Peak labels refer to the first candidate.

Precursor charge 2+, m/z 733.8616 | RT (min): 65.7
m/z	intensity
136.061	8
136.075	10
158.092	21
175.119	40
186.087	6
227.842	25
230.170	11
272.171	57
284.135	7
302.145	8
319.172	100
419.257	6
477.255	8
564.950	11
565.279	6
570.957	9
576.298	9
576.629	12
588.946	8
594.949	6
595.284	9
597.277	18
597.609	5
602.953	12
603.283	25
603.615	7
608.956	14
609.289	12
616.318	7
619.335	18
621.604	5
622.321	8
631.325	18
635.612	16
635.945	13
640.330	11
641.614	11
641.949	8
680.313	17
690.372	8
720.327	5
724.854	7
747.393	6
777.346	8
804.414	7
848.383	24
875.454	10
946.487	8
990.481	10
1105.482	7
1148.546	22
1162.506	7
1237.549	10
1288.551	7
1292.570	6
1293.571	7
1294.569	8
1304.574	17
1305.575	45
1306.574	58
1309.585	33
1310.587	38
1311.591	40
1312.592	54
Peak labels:
y1-NH3 158.09
y1 175.12
internal AGG 186.09
y3-NH3 302.15
y3 319.17
b2 419.26
b4 619.34
b5 690.37
y8 720.33
precursor-H2O++ 724.85
b6 747.39
y9 777.35
b7 804.41
y10 848.38
b8 875.45
b9 946.49
y13 1105.48
b11 1148.55
Suggested sequence: [+304.2071]-GGAEAGGAASDGSR 99%
Calculated monoisotopic mass: 1465.7082 Da | Precursor mass error: +0.3 ppm | Backbone bonds with an ion: 10 of 13 | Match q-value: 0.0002 | Protein: Junction-mediating and -regulatory protein (JMY, Q8N9B5) | Position in protein: 66-79

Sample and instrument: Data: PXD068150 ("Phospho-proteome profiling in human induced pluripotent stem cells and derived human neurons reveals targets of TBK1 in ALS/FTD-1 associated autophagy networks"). Sample organism: Homo sapiens. Sample details: method: TMTpro 18-plex, Orbitrap HCD MS2. The digest was prepared with trypsin. Fragmentation by HCD.